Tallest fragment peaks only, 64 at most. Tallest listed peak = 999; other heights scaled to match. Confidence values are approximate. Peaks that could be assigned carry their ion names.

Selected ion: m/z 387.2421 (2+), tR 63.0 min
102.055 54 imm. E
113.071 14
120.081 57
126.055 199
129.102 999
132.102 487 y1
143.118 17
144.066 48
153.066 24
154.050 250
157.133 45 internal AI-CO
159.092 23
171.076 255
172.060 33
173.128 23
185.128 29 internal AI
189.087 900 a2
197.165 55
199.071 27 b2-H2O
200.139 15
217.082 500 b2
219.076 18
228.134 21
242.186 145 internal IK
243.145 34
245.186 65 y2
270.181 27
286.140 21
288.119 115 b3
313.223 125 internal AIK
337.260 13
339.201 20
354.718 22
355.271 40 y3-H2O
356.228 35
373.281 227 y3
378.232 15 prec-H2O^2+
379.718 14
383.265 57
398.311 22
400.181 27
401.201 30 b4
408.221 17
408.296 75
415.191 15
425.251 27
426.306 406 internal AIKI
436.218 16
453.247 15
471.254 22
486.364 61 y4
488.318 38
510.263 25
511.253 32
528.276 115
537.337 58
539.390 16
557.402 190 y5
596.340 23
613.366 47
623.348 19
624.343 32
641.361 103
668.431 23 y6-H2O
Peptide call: SEAIKIL
Confidence: 99%
Mass error: +0.2 ppm
Intensity explained: 53%
Cleavages seen: 5 of 6
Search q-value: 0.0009
Protein's organism: Homo sapiens
Neutral mass: 772.470 Da
Order not fixed by the main ion series: S1-E2

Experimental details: Organism of origin: Homo sapiens. For digestion, chymotrypsin was used. Tandem mass spectra were obtained on Q Exactive Plus by means of HCD fragmentation.